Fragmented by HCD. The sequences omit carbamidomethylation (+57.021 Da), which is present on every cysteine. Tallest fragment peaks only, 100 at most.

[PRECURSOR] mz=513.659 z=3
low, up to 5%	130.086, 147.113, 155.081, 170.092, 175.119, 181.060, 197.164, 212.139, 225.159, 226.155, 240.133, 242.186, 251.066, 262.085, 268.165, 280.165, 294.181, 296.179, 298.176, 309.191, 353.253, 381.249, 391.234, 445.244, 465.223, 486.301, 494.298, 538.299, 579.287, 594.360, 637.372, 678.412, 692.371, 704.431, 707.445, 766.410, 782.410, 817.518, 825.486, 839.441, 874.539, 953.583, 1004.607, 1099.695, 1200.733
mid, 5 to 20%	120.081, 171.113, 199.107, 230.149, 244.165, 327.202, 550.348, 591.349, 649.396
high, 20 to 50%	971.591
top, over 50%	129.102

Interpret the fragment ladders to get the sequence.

The neutral mass is 1537.955 Da for the 3+ precursor at m/z 513.659.

Stepping through the y ions from the C-terminus, beginning from water plus a proton (19.018):
y1 147.113: +128.095 = K
y2 294.181: +147.068 = F
y4 494.298: +200.117 = possibly L/I + S, or T + V
y5 591.349: +97.051 = P
y6 704.431: +113.082 = L/I
y7 817.518: +113.087 = L/I
y8 874.539: +57.021 = G
y9 971.591: +97.052 = P
y10 1099.695: +128.104 = K
y11 1200.733: +101.038 = T
From: last y ion; to: whole peptide (MH+); difference: 338.23 = unidentified residues

So far the sequence reads <gap 338.23>TKPGLLP<gap 200.117>FK, with masses in place of the unread parts. L = Leu or Ile.

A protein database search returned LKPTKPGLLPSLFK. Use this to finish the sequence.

338.23 = LKP (calculated 338.232)
200.117 = SL (calculated 200.116)
The peptide's calculated mass is 1537.960 Da.

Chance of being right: 0.99
Peak identities:
immonium F 120.081
y1-H2O 129.102
y1-NH3 130.086
y1 147.113
b2-NH3 225.159
b2 242.186
int(PGL) 268.165
int(LPS-H2O) 280.165
y2 294.181
y5^2+ 296.179
int(LPS) 298.176
int(KPT-H2O) 309.191
int(KPT) 327.202
int(PGLL) 381.249
int(PSLF) 445.244
y9^2+ 486.301
y4 494.298
y10^2+ 550.348
y5 591.349
int(PTKPGL) 594.360
y12^2+ 649.396
y6 704.431
y7 817.518
y8 874.539
y9-H2O 953.583
y9 971.591
y10 1099.695
y11 1200.733